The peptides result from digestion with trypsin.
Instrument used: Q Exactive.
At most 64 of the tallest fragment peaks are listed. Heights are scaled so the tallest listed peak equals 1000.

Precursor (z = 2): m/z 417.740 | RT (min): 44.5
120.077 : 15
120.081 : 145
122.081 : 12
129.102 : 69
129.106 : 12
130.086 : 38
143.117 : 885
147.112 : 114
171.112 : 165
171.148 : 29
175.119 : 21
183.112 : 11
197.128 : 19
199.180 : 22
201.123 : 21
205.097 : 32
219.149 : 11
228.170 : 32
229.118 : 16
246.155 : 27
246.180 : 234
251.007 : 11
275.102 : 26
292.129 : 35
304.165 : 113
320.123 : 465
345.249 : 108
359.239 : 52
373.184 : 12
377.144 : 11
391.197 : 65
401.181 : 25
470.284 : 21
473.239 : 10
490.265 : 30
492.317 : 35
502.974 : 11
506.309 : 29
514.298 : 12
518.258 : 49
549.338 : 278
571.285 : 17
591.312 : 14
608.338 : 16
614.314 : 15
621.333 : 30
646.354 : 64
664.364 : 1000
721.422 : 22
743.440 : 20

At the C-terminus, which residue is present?
K, lysine.

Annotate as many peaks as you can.
147.11 -> y1 +K; 246.18 -> y2 +V; 345.25 -> y3 +V; 492.32 -> y4 +F; 549.34 -> y5 +G; 664.36 -> y6 +D; 171.11 -> b2 +GL; 129.10 -> y1-H2O; 130.09 -> y1-NH3; 228.17 -> y2-H2O; 646.35 -> y6-H2O; 571.29 -> b6-H2O; 143.12 -> a2; 201.12 -> internal LD-CO; 205.10 -> internal GF; 229.12 -> internal LD; 304.17 -> internal GFV; 320.12 -> internal DGF; 120.08 -> imm F

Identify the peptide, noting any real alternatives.
GLDGFVVK (0.99)

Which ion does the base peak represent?
Ion y6 is the peak at m/z 664.364: the last 6 residues (DGFVVK), charge 1+.

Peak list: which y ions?
y1, y2, y3, y4, y5 and y6.

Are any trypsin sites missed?
None present.

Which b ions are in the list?
b2.